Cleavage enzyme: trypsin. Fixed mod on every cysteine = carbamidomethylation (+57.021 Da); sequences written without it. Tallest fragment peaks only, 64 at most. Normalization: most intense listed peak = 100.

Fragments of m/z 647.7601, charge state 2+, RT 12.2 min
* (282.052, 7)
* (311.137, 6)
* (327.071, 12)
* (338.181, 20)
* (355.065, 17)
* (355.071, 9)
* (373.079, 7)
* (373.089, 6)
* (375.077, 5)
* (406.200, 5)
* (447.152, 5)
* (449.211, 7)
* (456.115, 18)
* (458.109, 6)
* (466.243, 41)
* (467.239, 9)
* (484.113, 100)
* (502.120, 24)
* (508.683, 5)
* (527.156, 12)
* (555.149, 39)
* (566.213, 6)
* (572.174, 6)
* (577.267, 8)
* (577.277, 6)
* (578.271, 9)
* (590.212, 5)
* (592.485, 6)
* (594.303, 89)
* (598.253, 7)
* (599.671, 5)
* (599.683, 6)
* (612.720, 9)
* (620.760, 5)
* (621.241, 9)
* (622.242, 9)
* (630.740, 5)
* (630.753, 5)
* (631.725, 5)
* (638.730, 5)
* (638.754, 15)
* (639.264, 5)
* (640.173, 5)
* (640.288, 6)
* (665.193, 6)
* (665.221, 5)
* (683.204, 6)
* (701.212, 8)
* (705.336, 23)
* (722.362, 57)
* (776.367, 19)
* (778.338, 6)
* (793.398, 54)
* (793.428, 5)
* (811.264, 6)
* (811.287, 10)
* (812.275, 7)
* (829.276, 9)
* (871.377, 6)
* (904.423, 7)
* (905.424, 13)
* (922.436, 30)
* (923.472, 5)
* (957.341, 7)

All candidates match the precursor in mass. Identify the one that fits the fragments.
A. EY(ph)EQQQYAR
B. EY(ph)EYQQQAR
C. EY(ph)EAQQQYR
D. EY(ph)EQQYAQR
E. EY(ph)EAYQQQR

EY(ph)EAQQQYR, candidate C.

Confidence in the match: near certain
Peak annotations:
| m/z | ion |
|---|---|
| 338.18 | y2 |
| 355.07 | b2-H2O |
| 373.08 | b2 |
| 449.21 | y3-NH3 |
| 466.24 | y3 |
| 484.11 | b3-H2O |
| 502.12 | b3 |
| 555.15 | b4-H2O |
| 572.17 | internal Y(ph)EAQ |
| 577.28 | y4-NH3 |
| 594.30 | y4 |
| 638.75 | precursor-H2O(2+) |
| 683.20 | b5-H2O |
| 701.21 | b5 |
| 705.34 | y5-NH3 |
| 722.36 | y5 |
| 776.37 | y6-NH3 |
| 793.40 | y6 |
| 811.26 | b6-H2O |
| 829.28 | b6 |
| 904.42 | y7-H2O |
| 905.42 | y7-NH3 |
| 922.44 | y7 |
| 957.34 | b7 |